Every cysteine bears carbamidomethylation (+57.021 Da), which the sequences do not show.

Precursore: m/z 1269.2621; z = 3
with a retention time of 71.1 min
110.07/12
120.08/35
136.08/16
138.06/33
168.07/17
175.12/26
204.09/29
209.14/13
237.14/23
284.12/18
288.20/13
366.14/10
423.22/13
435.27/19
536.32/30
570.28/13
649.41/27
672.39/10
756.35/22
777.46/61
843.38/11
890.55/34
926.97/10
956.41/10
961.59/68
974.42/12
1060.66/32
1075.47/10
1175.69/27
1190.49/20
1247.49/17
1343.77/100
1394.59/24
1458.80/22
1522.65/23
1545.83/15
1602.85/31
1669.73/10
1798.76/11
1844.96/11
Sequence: HVWFGESMTDGFQFEYGGQGSDPADVAIQLTFLR - 99%
Formula: C173H245N43O53S
Calculated mass: 3804.7519 Da
Error: +3.3 ppm
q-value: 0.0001
Order taken from the database: H1-V2, G5-E6, G11-F12, G17-Q19, P23-A24
Interpreted peaks:
110.07 immonium H
120.08 immonium F
136.08 immonium Y
175.12 y(1)
209.14 a(2)
237.14 b(2)
284.12 int. DPA
288.20 y(2)
423.22 b(3)
435.27 y(3)
536.32 y(4)
570.28 b(4)
649.41 y(5)
672.39 y(12) 2+
756.35 b(6)
777.46 y(6)
843.38 b(7)
890.55 y(7)
956.41 b(8)-H2O
961.59 y(8)
974.42 b(8)
1060.66 y(9)
1075.47 b(9)
1175.69 y(10)
1190.49 b(10)
1343.77 y(12)
1394.59 b(12)
1458.80 y(13)
1522.65 b(13)
1545.83 y(14)
1602.85 y(15)
1669.73 b(14)
1798.76 b(15)
1844.96 y(18)

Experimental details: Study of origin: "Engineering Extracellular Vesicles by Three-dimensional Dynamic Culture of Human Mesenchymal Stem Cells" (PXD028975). The material is from Homo sapiens. Sample details: strain: primary bone marrow mesenchymal stem cells; material: extracellular vesicles from conditioned medium; treatment: 3D dynamic aggregate culture; medium: alpha-MEM with 10% EV-depleted fetal bovine serum; extract: PEG precipitation, S-trap digest, high pH reversed-phase fractionation. Proteins were subjected to digestion with trypsin. For these measurements the instrument was Q Exactive HF.